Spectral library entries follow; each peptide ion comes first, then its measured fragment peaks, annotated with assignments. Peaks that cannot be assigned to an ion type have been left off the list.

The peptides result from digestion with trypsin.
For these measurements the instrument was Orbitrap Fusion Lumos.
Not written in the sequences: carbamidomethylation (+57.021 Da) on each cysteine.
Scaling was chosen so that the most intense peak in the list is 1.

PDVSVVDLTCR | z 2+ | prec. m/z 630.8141
m_z = 175.1191 i = 0.532 assignment = y1
m_z = 185.0925 i = 0.347 assignment = a2
m_z = 213.0873 i = 1.000 assignment = b2
m_z = 312.1573 i = 0.252 assignment = b3
m_z = 381.1816 i = 0.252 assignment = b4-18
m_z = 399.1871 i = 0.144 assignment = b4
m_z = 480.2465 i = 0.119 assignment = b5-18
m_z = 549.2820 i = 0.393 assignment = y4
m_z = 621.8170 i = 0.180 assignment = precursor-18^2
m_z = 664.3073 i = 0.298 assignment = y5
m_z = 763.3756 i = 0.434 assignment = y6
m_z = 862.4467 i = 0.308 assignment = y7
m_z = 949.4783 i = 0.660 assignment = y8
m_z = 1048.5468 i = 0.299 assignment = y9
m_z = 1163.5773 i = 0.289 assignment = y10
Posterior probability: 0.99